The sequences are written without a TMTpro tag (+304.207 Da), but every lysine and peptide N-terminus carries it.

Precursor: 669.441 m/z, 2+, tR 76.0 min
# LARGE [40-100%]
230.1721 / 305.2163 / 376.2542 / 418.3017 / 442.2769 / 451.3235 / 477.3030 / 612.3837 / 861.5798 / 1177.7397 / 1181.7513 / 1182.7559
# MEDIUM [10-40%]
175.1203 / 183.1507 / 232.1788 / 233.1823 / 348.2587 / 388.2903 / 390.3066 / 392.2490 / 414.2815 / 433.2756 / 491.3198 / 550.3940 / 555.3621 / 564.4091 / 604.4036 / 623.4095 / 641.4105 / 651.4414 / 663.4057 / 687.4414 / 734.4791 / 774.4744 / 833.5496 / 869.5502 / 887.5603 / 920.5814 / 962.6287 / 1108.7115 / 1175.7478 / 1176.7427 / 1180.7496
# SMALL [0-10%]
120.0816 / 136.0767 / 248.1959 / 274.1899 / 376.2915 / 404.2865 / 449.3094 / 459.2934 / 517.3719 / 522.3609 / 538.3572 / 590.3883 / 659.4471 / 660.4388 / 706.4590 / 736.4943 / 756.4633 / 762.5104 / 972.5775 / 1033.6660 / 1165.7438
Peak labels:
451.32 → y1
861.58 → y5
376.25 → b1
305.22 → cleaved tag
477.30 → b2
651.44 → y3
564.41 → y2
774.47 → b5
687.44 → b4
962.63 → y6
887.56 → b6
348.26 → a1
869.55 → b6-H2O
756.46 → b5-H2O
659.45 → a4
449.31 → a2
459.29 → b2-H2O
660.44 → p-H2O++
Plausible peptides:
#1 ATPLSIK 95%
Modified residues: only the fixed ones; Formula: C49[13C]14H110N10[15N]4O16; Monoisotopic mass: 1336.8575 Da; Matched intensity: 36%; Backbone bonds with an ion: 5 of 6; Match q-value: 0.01; Protein match: Sacsin (Sacs, Q9JLC8); Protein positions: 3713-3719; Order not fixed by the main ion series: P3-L4

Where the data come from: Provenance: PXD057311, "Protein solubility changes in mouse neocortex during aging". Sample origin: Mus musculus. Sample details: run type: fraction series; material: neocortex; fraction: basic pH fraction 20. Protein cleavage by trypsin. Acquisition details: instrument Orbitrap Exploris 480, fragmentation HCD.